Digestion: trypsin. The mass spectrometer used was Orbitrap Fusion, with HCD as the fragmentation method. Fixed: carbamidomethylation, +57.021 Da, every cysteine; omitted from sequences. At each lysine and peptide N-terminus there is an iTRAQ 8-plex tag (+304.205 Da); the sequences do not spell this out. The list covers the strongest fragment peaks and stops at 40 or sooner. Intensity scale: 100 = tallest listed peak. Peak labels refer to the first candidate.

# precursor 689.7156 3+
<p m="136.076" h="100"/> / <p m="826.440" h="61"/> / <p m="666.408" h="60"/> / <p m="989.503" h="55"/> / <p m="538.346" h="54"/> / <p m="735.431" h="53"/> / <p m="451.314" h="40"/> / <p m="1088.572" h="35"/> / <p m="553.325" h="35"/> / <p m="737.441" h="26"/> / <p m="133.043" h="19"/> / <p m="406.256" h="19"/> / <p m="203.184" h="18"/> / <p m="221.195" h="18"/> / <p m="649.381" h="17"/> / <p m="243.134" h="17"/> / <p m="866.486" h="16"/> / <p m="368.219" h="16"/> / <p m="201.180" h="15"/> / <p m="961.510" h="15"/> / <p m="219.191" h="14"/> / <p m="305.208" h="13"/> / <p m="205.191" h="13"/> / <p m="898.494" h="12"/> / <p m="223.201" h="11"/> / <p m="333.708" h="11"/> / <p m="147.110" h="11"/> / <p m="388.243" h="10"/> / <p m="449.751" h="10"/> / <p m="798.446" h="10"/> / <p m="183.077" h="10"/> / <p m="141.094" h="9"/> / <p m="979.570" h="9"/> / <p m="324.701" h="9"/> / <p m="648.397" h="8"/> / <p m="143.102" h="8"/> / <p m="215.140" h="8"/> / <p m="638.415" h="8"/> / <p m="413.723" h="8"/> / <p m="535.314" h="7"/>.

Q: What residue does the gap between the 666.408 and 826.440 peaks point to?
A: The separation is 160.032, consistent with cysteine (C) with carbamidomethylation at residue mass 160.031.

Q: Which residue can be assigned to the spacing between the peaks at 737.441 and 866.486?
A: Difference 129.045, in line with glutamate (E) (residue mass 129.043).

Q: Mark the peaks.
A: 451.314 [y1]; 538.346 [y2]; 333.708 [y3 2+]; 737.441 [y4]; 866.486 [y5]; 979.570 [y6]; 406.256 [b1]; 553.325 [b2]; 666.408 [b3]; 826.440 [b4]; 989.503 [b5]; 1088.572 [b6]; 649.381 [y3-NH3]; 324.701 [y3-H2O 2+]; 535.314 [b2-H2O]; 648.397 [b3-H2O]; 638.415 [a3]; 798.446 [a4]; 961.510 [a5]; 215.140 [int(IE-CO)]; 243.134 [int(IE)]; 133.043 [Imm-C(cam)]; 136.076 [Imm-Y]

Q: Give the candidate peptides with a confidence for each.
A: TFLCYVIEAQSK [0.99]

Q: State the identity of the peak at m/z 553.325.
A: mz=553.325; ion=b2; description=the first 2 residues (TF), charge 1+